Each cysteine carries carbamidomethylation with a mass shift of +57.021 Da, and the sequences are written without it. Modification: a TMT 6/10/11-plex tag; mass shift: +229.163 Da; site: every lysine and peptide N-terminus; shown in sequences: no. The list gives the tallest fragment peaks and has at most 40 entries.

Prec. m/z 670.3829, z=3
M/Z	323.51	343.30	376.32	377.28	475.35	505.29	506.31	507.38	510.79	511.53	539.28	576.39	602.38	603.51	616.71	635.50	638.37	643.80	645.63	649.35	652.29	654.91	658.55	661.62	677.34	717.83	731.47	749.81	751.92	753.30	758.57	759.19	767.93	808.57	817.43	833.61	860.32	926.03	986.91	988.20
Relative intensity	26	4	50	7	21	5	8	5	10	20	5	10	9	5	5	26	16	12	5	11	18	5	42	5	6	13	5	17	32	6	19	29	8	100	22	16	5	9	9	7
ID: FLLQESQQETTVK 99%
Modifications: only the fixed ones
Theoretical neutral mass: 2008.1247 Da
Mass error: +1.1 ppm
Backbone bonds with an ion: 7 of 12
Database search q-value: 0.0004
Protein: DmX-like protein 2 (DMXL2, Q8TDJ6)
Protein positions: 2181-2193
Neutral mass: 2008.127 Da
Order taken from the database: F1-Q4, S6-Q8
Peak labels: y1 = 376.32; y2 = 475.35; y3 = 576.39; b8++ = 602.38; y4 = 677.34; b10++ = 717.83; b4 = 731.47; b11-H2O++ = 759.19; b11++ = 767.93; b12-H2O++ = 808.57; b12++ or y12++ = 817.43; b5 = 860.32

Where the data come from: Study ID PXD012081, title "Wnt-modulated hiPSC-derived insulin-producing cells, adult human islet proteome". Taxon: Homo sapiens. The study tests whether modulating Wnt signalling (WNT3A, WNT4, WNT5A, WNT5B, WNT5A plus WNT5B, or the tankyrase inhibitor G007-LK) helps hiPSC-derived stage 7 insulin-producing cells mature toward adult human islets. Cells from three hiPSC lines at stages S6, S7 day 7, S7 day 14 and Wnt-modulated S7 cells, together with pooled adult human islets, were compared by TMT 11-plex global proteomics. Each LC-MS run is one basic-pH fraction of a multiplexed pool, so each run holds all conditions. Conditions of this sample: run type: fraction series; material: hiPSC-derived pancreatic endocrine cells and adult pancreatic islets (mixed in TMT pool); extract: basic pH reversed-phase peptide fraction. For digestion, trypsin was used. Instrument and fragmentation method: Orbitrap Fusion, CID. Fragment tolerance: 0.5 m/z.